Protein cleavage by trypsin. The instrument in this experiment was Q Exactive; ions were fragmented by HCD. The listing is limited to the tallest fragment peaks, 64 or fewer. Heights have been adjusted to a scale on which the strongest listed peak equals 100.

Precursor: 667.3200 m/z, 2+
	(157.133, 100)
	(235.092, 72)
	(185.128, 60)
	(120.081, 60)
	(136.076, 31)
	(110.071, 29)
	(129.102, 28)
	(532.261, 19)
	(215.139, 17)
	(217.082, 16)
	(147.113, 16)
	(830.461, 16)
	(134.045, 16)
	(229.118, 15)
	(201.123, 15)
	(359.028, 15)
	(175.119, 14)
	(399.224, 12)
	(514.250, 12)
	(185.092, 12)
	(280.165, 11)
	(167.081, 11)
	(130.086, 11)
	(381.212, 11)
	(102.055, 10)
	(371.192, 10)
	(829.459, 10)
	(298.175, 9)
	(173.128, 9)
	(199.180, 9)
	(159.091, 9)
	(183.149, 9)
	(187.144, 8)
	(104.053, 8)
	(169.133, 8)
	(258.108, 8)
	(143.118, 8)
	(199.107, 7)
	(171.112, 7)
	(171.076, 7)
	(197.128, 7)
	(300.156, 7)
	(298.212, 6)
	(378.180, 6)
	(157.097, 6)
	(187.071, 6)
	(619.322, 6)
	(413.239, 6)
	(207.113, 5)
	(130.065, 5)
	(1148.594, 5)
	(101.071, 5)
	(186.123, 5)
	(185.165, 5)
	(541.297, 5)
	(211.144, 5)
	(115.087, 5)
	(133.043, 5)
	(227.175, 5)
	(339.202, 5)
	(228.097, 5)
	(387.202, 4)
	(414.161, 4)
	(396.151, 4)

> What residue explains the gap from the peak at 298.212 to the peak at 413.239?
The gap is 115.027, which matches aspartate (D), residue mass 115.027.

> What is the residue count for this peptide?
The peptide is 13 residues long.

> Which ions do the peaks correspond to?
133.043: imm. C(cam)
134.045: y1
157.133: a2
185.128: b2
217.082: y2-H2O
235.092: y2
280.165: int. PSL-H2O
298.175: int. PSL
298.212: b3
300.156: int. IDA
399.224: int. TPSL
413.239: b4
514.250: y5-H2O
532.261: y5
541.297: b6

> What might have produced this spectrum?
AIIDAGC(cam)TPSLTD
Confidence: 99%

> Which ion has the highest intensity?
Peak m/z 157.133 -> a2: the first 2 residues (AI), charge 1+, minus CO.

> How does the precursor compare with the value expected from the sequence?
Theoretical m/z 667.3188; mass error +1.7 ppm.

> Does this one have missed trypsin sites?
No.

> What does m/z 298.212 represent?
The ion observed at m/z 298.212 is b3. It represents the first 3 residues (AII), charge 1+.